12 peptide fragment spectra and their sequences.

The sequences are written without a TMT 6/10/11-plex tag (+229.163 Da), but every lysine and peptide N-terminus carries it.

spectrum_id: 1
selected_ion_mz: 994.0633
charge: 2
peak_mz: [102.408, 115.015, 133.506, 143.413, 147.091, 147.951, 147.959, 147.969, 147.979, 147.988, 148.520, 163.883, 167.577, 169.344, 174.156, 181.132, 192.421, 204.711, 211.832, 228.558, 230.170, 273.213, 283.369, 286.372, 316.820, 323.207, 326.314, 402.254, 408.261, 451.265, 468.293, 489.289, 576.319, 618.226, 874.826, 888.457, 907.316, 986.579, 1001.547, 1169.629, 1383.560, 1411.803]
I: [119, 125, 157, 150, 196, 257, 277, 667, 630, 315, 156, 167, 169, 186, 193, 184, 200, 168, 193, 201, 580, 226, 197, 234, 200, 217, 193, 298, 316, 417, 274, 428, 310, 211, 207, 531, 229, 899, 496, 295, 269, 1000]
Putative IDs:
  ATSSPAGSIPAPGPVPPVR 0.90
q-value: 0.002
Fragment assignments: 1411.803: y15, 986.579: y10, 230.170: cleaved tag, 888.457: b8, 1001.547: b9, 489.289: b3, 451.265: y4-NH3, 576.319: b4, 402.254: b2, 1169.629: b11, 468.293: y4, 273.213: a1

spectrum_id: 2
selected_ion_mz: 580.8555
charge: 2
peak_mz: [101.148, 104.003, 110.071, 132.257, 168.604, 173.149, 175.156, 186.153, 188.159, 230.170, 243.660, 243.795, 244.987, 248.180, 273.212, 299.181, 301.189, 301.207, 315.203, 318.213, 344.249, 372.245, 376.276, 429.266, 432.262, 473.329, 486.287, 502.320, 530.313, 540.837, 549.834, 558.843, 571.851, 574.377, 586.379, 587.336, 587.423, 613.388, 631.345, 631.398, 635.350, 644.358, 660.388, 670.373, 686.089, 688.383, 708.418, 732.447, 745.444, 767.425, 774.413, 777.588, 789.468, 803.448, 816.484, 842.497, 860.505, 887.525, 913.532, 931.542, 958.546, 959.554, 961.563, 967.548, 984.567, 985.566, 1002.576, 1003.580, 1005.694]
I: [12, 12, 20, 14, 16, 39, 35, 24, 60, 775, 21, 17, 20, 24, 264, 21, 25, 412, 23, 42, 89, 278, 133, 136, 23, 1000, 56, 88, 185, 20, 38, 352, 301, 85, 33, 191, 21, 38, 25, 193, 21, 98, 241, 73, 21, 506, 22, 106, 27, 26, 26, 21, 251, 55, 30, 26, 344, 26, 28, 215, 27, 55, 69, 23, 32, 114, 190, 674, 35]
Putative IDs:
  AAGTGTPK 0.99
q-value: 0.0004
Fragment assignments: 473.329: y2, 230.170: cleaved tag, 688.383: b6, 301.207: b1, 860.505: y7, 571.851: precursor-H2O²⁺, 372.245: b2, 273.212: a1, 789.468: y6, 660.388: a6, 631.398: y4, 587.336: b5, 530.313: b4, 429.266: b3, 376.276: y1, 732.447: y5, 344.249: a2, 502.320: a4, 574.377: y3, 670.373: b6-H2O, 613.388: y4-H2O, 767.425: b7-H2O, 842.497: y7-H2O

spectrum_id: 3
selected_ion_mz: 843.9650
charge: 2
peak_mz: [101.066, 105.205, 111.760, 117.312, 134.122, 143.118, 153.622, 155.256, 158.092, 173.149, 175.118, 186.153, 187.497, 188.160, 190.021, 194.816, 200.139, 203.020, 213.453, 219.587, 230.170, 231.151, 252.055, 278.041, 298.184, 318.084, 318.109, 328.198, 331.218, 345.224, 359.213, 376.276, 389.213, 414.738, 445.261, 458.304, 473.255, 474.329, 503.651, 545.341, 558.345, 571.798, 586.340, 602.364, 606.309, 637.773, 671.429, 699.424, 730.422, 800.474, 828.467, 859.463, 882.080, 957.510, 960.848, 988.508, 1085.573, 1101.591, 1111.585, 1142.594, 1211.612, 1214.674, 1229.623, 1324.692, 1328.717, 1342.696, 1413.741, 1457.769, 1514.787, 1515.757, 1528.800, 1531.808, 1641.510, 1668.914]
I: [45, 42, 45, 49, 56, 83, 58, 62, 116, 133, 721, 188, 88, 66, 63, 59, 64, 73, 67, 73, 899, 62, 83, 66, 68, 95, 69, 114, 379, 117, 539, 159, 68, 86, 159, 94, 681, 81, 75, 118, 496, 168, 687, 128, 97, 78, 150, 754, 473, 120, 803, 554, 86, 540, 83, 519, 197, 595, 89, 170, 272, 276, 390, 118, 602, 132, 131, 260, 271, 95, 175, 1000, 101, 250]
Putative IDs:
  ENLLEEQGSIAVR 0.99
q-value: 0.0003
Fragment assignments: 230.170: cleaved tag, 828.467: b5, 699.424: b4, 175.118: y1, 586.340: b3, 473.255: b2, 1328.717: y12, 1101.591: y10, 859.463: y8, 957.510: b6, 359.213: b1, 988.508: y9, 558.345: a3, 730.422: y7, 1229.623: b9, 331.218: a1, 1214.674: y11, 1211.612: b9-H2O, 1085.573: b7, 1142.594: b8, 445.261: a2, 671.429: a4, 1342.696: b10, 1413.741: b11, 602.364: y6, 800.474: a5, 545.341: y5, 1324.692: b10-H2O, 345.224: y3, 158.092: y1-NH3, 328.198: y3-NH3, 458.304: y4

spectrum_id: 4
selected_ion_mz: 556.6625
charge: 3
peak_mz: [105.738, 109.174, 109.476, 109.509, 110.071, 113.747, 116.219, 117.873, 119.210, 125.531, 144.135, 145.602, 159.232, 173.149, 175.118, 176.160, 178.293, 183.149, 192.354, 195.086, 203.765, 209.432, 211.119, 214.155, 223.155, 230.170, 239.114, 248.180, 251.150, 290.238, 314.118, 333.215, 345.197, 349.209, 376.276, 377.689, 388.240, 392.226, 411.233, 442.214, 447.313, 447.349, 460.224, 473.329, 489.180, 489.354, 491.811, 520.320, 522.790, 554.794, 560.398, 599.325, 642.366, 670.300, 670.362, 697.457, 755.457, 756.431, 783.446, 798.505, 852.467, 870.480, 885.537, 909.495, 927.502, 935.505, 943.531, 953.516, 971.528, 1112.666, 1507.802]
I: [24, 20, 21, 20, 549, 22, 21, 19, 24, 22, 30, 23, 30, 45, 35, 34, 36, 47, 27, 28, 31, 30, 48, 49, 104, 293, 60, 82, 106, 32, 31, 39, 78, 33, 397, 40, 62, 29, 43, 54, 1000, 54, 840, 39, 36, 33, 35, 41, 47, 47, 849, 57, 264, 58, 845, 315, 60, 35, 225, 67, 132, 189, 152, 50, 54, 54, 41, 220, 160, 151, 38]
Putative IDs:
  DDPIISTHLAK 0.99
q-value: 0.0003
Fragment assignments: 447.313: y2, 560.398: y3, 670.362: b4, 460.224: b2, 110.071: H immonium, 376.276: y1, 697.457: y4, 230.170: cleaved tag, 642.366: a4, 783.446: b5, 953.516: b7-H2O, 870.480: b6, 971.528: b7, 885.537: y6, 852.467: b6-H2O, 251.150: internal-HL, 223.155: internal-HL-CO, 345.197: b1, 798.505: y5, 239.114: internal-TH, 442.214: b2-H2O, 211.119: internal-TH-CO, 554.794: b8²⁺, 943.531: a7

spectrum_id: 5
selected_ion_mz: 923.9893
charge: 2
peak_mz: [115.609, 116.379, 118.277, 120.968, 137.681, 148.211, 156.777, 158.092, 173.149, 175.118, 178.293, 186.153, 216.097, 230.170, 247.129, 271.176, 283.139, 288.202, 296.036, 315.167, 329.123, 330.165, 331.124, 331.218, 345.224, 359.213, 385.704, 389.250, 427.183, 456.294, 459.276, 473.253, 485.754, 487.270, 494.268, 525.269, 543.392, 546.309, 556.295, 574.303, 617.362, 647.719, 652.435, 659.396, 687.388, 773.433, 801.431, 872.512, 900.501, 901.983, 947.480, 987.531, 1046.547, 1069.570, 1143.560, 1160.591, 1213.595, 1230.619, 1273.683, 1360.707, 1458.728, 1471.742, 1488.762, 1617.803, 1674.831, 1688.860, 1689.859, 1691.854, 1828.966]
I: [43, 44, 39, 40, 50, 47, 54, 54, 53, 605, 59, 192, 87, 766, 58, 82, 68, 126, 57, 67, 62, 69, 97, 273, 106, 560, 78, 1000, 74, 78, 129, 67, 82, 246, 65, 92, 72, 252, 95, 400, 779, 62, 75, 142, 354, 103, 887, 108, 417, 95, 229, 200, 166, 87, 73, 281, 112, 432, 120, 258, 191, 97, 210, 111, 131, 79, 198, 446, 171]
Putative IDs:
  EQSLNVSQDLDTIR 0.99
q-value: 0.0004
Fragment assignments: 389.250: y3, 801.431: b5, 617.362: y5, 230.170: cleaved tag, 175.118: y1, 359.213: b1, 1230.619: b9, 900.501: b6, 574.303: b3, 687.388: b4, 1160.591: y10, 331.218: a1, 1360.707: y12, 546.309: a3, 487.270: b2, 947.480: y8, 1488.762: y13, 987.531: b7, 1458.728: b11, 1046.547: y9, 659.396: a4, 459.276: a2, 288.202: y2, 1273.683: y11, 1213.595: b9-NH3, 773.433: a5, 1471.742: y13-NH3, 331.124: internal-SQD, 556.295: b3-H2O, 216.097: internal-QS, 271.176: y2-NH3, 1143.560: y10-NH3, 330.165: internal-LDT, 315.167: internal-SLN, 158.092: y1-NH3

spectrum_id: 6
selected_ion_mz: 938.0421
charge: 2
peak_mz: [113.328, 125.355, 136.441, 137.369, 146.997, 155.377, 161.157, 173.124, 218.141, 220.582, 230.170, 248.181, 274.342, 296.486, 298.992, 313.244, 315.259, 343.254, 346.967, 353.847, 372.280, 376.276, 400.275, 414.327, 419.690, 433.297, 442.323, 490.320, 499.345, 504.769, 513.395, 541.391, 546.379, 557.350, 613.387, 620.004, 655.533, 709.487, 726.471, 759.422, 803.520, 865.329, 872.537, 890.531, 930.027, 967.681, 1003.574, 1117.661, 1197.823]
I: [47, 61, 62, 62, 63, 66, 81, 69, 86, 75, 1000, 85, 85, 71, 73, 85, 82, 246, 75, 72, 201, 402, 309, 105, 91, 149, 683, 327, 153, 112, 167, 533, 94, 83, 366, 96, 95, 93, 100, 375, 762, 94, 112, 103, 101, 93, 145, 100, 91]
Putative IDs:
  GLVNLYNLPGDNK 0.95
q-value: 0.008
Fragment assignments: 230.170: cleaved tag, 376.276: y1, 759.422: y5, 613.387: b4, 490.320: y2, 400.275: b2, 372.280: a2, 499.345: b3, 1003.574: b7, 726.471: b5

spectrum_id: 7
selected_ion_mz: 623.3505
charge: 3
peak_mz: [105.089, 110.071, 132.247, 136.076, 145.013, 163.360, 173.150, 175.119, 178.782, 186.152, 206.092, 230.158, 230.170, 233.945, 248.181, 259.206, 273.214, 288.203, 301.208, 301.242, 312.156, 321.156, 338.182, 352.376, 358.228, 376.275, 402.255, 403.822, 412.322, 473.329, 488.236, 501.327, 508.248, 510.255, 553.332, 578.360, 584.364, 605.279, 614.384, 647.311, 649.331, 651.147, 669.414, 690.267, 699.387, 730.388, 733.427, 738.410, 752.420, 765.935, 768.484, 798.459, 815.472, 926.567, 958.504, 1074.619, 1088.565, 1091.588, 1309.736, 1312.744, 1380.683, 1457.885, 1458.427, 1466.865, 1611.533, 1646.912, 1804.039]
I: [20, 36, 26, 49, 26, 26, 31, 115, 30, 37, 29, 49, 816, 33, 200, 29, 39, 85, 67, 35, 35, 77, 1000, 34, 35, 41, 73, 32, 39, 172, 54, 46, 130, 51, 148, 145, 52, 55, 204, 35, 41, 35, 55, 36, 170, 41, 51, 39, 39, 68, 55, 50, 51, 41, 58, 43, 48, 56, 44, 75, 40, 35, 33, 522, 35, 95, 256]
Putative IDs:
  ATVM(+15.99)DVKPVDYR 0.99
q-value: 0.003
Fragment assignments: 338.182: y2, 230.170: cleaved tag, 1466.865: b10-CH4SO, 473.329: a3, 699.387: b5-CH4SO, 553.332: y7²⁺, 175.119: y1, 321.156: y2-NH3, 402.255: b2, 765.935: b10²⁺, 301.208: b1, 669.414: internal-DVKP, 584.364: b4-CH4SO, 798.459: b6-CH4SO, 136.076: Y immonium, 501.327: b3, 649.331: y5, 273.214: a1, 312.156: internal-PVD

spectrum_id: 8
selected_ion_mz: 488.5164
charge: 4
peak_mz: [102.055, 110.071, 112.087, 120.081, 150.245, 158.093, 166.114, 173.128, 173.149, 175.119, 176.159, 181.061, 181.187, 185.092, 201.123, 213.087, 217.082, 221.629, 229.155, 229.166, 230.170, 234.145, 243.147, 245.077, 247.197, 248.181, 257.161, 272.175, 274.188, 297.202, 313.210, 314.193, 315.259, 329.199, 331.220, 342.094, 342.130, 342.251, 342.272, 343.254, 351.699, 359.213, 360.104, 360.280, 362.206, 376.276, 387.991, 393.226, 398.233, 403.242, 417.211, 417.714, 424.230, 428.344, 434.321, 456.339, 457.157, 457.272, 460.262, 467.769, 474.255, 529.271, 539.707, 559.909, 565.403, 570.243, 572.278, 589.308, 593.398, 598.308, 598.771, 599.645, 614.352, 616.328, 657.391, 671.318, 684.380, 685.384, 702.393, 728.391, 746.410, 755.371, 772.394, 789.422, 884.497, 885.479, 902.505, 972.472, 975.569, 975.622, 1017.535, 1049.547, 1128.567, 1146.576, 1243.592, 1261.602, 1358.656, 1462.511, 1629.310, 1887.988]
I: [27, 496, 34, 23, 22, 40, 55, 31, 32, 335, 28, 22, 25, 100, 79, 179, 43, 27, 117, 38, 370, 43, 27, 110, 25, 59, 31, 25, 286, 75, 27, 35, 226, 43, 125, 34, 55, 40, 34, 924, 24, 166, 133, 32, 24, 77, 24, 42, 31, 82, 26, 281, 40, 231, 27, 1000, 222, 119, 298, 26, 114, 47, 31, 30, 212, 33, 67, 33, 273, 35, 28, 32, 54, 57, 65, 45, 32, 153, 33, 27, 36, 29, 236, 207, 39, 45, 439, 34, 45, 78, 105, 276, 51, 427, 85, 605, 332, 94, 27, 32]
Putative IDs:
  LIHPDEDISLEERR 0.99
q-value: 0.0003
Fragment assignments: 456.339: b2, 343.254: b1, 1261.602: y10, 110.071: H immonium, 902.505: y7, 1146.576: y9, 230.170: cleaved tag, 175.119: y1, 1358.656: y11, 460.262: y3, 1049.547: b7, 593.398: b3, 772.394: y6-NH3, 428.344: a2, 315.259: a1, 457.157: internal-PDED, 565.403: a3, 789.422: y6, 213.087: internal-PD, 360.104: internal-DED, 331.220: y2, 245.077: internal-DE, 1017.535: y8, 185.092: internal-PD-CO, 1243.592: y10-H2O, 403.242: b5²⁺, 201.123: internal-IS, 297.202: b3²⁺, 572.278: y4-NH3, 616.328: b9-H2O²⁺, 166.114: y2²⁺, 342.130: internal-PDE, 1128.567: y9-H2O, 671.318: y11-NH3²⁺, 885.479: y7-NH3, 217.082: internal-DE-CO, 158.093: y1-NH3, 884.497: y7-H2O, 314.193: y2-NH3, 112.087: R-NH3 immonium, 342.094: internal-DED-H2O, 589.308: y4, 570.243: internal-PDEDI, 702.393: y5, 684.380: y5-H2O, 173.128: internal-IS-CO, 221.629: y3-H2O²⁺, 102.055: E immonium, 313.210: y2-H2O, 351.699: y5²⁺

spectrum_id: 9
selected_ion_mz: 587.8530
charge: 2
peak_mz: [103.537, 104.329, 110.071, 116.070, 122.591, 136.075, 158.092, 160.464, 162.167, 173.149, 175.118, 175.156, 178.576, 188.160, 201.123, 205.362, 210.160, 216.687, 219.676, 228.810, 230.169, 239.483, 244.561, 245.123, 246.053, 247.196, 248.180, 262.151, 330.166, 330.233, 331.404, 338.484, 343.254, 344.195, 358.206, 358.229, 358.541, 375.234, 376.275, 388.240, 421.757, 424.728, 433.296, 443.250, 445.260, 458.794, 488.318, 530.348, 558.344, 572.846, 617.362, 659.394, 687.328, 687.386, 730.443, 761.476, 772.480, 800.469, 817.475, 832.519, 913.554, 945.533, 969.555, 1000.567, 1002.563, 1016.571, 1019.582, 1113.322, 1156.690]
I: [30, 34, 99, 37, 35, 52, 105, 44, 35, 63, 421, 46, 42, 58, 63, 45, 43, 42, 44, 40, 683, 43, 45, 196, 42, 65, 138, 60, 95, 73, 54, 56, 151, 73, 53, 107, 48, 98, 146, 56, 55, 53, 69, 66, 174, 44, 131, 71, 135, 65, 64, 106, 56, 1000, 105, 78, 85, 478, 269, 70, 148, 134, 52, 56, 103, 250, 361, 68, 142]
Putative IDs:
  QSLEIISR 0.99
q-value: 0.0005
Fragment assignments: 687.386: b4, 230.169: cleaved tag, 800.469: b5, 175.118: y1, 817.475: y7, 245.123: y2-NH3, 445.260: b2, 913.554: b6, 558.344: b3, 488.318: y4, 358.229: b1, 659.394: a4, 158.092: y1-NH3, 730.443: y6, 375.234: y3, 330.166: internal-SLE, 772.480: a5, 330.233: a1, 530.348: a3, 443.250: internal-SLEI, 617.362: y5, 201.123: internal-SL, 262.151: y2, 358.206: y3-NH3

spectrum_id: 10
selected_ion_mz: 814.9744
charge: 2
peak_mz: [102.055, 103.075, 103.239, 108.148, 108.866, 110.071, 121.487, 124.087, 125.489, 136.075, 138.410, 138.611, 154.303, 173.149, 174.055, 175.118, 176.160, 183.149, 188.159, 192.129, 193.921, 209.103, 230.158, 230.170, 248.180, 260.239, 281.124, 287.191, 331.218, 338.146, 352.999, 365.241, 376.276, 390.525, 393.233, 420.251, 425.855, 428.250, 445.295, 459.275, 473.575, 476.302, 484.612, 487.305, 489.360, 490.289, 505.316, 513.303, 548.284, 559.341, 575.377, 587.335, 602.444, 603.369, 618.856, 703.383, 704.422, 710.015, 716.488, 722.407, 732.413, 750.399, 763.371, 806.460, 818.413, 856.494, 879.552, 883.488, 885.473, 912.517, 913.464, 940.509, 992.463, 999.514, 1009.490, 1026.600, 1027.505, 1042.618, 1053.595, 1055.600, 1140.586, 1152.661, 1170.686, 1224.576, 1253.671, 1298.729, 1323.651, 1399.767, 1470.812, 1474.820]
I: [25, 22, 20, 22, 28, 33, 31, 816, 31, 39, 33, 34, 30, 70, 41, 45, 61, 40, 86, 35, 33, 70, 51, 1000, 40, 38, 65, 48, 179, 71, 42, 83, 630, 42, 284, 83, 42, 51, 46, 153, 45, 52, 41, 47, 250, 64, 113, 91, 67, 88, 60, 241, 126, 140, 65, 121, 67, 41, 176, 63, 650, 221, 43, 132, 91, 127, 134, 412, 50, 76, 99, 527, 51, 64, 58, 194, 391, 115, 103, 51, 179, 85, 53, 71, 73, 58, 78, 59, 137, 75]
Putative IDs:
  TQQYYNILK 0.99
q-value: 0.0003
Fragment assignments: 230.170: cleaved tag, 376.276: y1, 1027.505: b6, 489.360: y2, 587.335: b3, 750.399: b4, 331.218: b1, 1140.586: b7, 716.488: y4, 459.275: b2, 879.552: y5, 806.460: precursor-NH3²⁺, 602.444: y3, 1042.618: y6, 913.464: b5, 513.303: y6-NH3²⁺, 559.341: a3, 1253.671: b8, 999.514: a6, 722.407: a4, 1298.729: y8, 1009.490: b6-H2O, 885.473: a5, 136.075: Y immonium

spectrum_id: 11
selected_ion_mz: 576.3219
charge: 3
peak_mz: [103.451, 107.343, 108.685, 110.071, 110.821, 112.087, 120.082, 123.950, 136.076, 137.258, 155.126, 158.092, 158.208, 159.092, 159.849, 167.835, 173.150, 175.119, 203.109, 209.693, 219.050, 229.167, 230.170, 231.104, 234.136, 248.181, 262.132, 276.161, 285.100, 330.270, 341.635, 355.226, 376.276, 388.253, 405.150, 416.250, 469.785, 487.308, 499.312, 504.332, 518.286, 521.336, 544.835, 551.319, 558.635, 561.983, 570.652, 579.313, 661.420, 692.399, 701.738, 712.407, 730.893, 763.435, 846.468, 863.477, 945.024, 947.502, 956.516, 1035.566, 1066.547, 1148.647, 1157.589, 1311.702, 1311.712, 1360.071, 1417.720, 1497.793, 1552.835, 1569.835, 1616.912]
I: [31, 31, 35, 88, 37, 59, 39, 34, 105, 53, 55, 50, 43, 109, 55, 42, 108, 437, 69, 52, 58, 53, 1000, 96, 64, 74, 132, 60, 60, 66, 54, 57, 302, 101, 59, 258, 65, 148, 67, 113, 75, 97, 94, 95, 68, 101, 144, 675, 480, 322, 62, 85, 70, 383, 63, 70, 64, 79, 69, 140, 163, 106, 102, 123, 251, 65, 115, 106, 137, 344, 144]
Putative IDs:
  WYLATSDKER 0.99
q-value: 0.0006
Fragment assignments: 230.170: cleaved tag, 579.313: b2, 661.420: y3, 175.119: y1, 763.435: b4, 692.399: b3, 416.250: b1, 1311.712: y9, 1066.547: b7, 487.308: internal-KE, 570.652: precursor-NH3³⁺, 1035.566: y7, 1552.835: b9, 159.092: W immonium, 1148.647: y8, 136.076: Y immonium, 388.253: a1, 551.319: a2, 712.407: b8²⁺, 947.502: y6-NH3, 518.286: y7²⁺, 863.477: y5, 846.468: b5-H2O, 112.087: R-NH3 immonium, 158.092: y1-NH3

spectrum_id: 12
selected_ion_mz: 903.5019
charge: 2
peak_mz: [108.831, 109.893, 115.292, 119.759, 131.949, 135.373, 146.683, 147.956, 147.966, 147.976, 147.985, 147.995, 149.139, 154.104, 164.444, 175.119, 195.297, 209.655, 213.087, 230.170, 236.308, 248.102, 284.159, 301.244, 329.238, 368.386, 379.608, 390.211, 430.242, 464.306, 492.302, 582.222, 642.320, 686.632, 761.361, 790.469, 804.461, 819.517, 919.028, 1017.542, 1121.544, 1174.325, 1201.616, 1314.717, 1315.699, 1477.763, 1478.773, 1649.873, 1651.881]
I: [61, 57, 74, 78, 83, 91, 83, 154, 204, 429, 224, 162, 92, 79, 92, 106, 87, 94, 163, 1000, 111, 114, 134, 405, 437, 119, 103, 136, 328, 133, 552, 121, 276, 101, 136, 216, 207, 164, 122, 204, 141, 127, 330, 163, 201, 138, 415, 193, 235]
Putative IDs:
  VYIGGAPDVTTLTGGR 0.90
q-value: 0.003
Fragment assignments: 230.170: cleaved tag, 492.302: b2, 329.238: b1, 301.244: a1, 1201.616: y13, 790.469: b6, 804.461: y8, 1314.717: y14, 1477.763: y15, 390.211: y4, 464.306: a2, 175.119: y1

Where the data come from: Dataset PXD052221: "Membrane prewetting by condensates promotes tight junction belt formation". The sample was obtained from Canis lupus familiaris. Proteins were proteolysed with trypsin. For these measurements the instrument was Orbitrap Fusion Lumos.